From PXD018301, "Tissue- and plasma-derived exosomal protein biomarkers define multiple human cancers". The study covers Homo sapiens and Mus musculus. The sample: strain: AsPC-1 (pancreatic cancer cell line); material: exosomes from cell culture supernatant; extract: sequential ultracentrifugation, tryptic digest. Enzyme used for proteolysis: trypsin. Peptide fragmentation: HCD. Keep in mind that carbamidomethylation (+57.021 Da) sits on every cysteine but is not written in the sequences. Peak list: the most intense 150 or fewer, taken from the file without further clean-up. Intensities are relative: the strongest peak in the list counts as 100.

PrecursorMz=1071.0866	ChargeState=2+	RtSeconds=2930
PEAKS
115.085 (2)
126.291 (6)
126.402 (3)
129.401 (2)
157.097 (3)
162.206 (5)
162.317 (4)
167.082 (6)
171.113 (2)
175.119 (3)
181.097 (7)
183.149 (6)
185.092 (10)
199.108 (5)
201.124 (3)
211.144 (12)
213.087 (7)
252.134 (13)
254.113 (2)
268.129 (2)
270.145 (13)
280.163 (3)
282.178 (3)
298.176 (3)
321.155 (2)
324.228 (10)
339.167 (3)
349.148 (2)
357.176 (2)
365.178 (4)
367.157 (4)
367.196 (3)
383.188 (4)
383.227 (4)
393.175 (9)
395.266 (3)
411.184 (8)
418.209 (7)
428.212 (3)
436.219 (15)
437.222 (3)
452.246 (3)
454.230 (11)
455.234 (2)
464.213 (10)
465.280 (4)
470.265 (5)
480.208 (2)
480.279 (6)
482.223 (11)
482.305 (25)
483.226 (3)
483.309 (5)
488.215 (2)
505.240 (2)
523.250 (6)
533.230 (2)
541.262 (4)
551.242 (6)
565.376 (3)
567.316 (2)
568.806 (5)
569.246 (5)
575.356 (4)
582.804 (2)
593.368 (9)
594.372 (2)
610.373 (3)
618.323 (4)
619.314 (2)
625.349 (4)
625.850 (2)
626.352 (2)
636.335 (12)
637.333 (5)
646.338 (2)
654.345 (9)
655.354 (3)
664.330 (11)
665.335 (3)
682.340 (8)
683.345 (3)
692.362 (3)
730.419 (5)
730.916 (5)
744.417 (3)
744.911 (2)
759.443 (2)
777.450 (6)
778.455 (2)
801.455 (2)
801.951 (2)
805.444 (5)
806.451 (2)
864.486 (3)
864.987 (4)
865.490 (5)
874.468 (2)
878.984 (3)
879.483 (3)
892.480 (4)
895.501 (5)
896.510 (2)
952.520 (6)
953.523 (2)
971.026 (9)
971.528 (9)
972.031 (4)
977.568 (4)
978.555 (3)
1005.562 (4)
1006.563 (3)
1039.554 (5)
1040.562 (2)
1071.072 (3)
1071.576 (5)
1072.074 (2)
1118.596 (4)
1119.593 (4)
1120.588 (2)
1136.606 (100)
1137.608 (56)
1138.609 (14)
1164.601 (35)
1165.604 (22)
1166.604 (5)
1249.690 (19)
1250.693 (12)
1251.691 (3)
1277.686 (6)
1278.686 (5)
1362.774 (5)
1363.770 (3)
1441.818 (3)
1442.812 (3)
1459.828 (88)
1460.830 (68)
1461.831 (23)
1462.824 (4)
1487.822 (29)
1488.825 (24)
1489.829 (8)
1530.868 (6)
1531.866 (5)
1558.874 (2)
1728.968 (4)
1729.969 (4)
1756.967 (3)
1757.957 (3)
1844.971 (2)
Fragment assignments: -
Call: no peptide assigned
Neutral mass: 2140.159 Da